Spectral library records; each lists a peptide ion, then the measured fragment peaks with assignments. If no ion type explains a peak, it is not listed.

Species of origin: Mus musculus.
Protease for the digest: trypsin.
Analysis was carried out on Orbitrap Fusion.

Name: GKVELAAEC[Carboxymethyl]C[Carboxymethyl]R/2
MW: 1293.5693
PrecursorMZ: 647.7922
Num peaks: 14
169.098 100 b2-NH3
175.120 168 y1
186.125 475 b2
229.119 130 internal VE
267.183 257 b3-H2O
285.194 220 b3
414.238 110 b4
527.328 95 b5
626.198 176 y4
697.235 435 y5
768.274 823 y6
881.357 700 y7
1010.402 999 y8
1109.471 696 y9
Reliability: 99%

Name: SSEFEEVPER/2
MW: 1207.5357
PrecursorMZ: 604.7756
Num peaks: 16
120.081 226 F immonium
147.077 199 a2
157.062 244 b2-H2O
175.072 200 b2
175.120 396 y1
249.126 147 internal EF-CO
277.121 205 internal EF
286.106 618 b3-H2O
304.117 202 b3
384.191 166 y3-NH3
401.219 999 y3
500.287 437 y4
629.332 700 y5
758.375 906 y6
905.444 939 y7
1034.477 176 y8
Reliability: 99%

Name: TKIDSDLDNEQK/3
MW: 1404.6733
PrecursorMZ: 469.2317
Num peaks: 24
129.103 999 y1-H2O
130.087 370 y1-NH3
147.113 608 y1
201.124 145 internal ID-CO
212.140 115 b2-H2O
229.119 186 internal ID
230.077 106 internal DN
230.151 314 b2
257.162 128 y2-H2O
258.146 300 y2-NH3
275.173 159 y2
343.236 148 b3
359.122 126 internal DNE
386.206 224 y3-H2O
431.180 159 internal IDSD
458.261 153 b4
501.233 106 y4-NH3
518.260 426 y4
545.297 89 b5
616.263 209 y5-NH3
633.288 865 y5
642.314 204 b6-H2O
660.324 804 b6
746.373 151 y6
Reliability: 99%

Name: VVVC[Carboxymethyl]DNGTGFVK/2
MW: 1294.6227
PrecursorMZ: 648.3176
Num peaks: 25
120.081 64 F immonium
129.103 134 y1-H2O
130.087 46 y1-NH3
147.114 115 y1
171.150 933 a2
199.145 770 b2
233.097 143 internal VC[Carboxymethyl]-CO
246.183 55 y2
261.092 72 internal VC[Carboxymethyl]
298.214 59 b3
393.253 35 y3
450.275 85 y4
549.256 37 y10^2
608.345 127 y6
722.389 221 y7
820.383 31 y8-NH3
837.416 344 y8
980.417 43 y9-H2O
981.410 72 y9-NH3
998.430 867 y9
1079.484 38 y10-H2O
1080.476 48 y10-NH3
1097.500 999 y10
1196.570 48 y11
1197.575 52 y11 isotope
Reliability: 99%